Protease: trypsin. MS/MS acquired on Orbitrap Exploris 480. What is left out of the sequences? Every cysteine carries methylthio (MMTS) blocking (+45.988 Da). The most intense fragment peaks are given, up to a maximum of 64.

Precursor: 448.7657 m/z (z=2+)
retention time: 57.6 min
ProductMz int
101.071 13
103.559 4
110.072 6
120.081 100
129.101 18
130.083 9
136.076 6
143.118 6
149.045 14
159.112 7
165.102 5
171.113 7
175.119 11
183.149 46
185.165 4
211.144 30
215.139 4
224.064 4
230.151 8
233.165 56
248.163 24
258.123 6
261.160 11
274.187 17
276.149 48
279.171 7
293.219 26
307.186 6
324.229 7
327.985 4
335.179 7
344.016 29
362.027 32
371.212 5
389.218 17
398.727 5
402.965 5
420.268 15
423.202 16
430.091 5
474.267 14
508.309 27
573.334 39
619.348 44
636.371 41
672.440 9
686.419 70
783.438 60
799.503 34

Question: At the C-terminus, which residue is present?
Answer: K, that is, lysine.

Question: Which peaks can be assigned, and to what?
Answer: 248.163: y2 +TK, 508.309: y4 +FL, 636.371: y5 +Q, 783.438: y6 +F, 261.160: b2 +LF, 389.218: b3 +Q, 129.101: y1-H2O, 230.151: y2-H2O, 619.348: y5-NH3, 233.165: a2, 423.202: int FQF, 101.071: immonium Q, 120.081: immonium F

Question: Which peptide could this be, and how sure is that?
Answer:
1. LFQFLTK | highly likely, 90%